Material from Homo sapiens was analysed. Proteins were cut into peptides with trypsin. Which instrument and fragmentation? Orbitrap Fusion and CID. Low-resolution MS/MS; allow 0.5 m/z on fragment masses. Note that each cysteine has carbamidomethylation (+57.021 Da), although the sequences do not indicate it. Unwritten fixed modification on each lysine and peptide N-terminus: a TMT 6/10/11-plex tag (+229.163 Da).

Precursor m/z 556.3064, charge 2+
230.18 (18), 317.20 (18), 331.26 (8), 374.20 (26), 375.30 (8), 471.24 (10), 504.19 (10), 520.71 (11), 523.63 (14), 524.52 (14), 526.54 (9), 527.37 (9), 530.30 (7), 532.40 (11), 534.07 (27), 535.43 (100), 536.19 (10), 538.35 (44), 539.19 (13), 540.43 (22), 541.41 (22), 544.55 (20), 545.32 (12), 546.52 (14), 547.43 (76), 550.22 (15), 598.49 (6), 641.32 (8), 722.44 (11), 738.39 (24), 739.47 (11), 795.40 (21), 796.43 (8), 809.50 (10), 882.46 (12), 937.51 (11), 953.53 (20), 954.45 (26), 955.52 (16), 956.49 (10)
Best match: SGPPPGSQR - near certain
Monoisotopic mass: 1110.5985 Da
Matched intensity: 33%
Cleavages seen: 6 of 8
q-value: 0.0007
Species: Homo sapiens
Residues whose order the peaks leave open: P4-G6
Peak identities: 641.32 y6, 738.39 y7, 795.40 y8, 317.20 b1, 374.20 b2, 471.24 b3, 722.44 b6, 809.50 b7, 937.51 b8, 547.43 prec-H2O++, 375.30 b2 isotope, 739.47 y7 isotope, 796.43 y8 isotope